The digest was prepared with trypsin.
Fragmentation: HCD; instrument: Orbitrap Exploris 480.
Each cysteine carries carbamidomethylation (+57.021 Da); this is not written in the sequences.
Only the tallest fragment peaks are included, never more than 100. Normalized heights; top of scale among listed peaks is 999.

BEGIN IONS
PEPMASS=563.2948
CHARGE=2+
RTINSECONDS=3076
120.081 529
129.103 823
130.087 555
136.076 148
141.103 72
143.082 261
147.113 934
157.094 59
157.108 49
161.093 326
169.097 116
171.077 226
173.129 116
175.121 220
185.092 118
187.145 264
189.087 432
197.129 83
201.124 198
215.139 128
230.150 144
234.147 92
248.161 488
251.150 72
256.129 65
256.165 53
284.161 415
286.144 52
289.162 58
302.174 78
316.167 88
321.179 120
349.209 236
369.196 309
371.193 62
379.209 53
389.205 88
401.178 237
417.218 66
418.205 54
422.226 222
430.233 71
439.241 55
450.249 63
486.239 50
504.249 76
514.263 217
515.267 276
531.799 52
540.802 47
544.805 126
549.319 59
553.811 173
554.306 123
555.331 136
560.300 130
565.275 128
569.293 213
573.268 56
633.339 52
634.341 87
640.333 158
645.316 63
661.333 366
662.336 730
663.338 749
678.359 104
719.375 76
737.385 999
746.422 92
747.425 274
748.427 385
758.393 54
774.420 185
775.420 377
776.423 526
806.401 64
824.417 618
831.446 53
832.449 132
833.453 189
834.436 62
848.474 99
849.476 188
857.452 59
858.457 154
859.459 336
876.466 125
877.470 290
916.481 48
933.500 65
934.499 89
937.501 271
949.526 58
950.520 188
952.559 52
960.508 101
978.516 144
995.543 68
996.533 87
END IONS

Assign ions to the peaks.
y1 = 147.113; y2 = 234.147; y3 = 321.179; y4 = 422.226; y5 = 569.293; y6 = 640.333; y7 = 737.385; y7++ = 369.196; y8 = 824.417; y9 = 937.501; b2 = 189.087; b3 = 302.174; b4 = 389.205; y1-H2O = 129.103; y1-NH3 = 130.087; y7-H2O = 719.375; y8-H2O = 806.401; b2-H2O = 171.077; b3-H2O = 284.161; b4-H2O = 371.193; a2 = 161.093; int SPA = 256.129; int PAF = 316.167; int PAFT = 417.218; int PAFTS = 504.249; imm. F = 120.081

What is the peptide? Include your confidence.
STLSPAFTSSK
Certainty: 0.99
Probable co-eluting peptide: IHQAVQEGM[Oxidation]IFENR/3 at m/z 563.28, with y1 = 175.121; b2 = 251.150; y2 = 289.162; b3 = 379.209; y3 = 418.205; b4 = 450.249; b5 = 549.319; y4 = 565.275; y5 = 678.359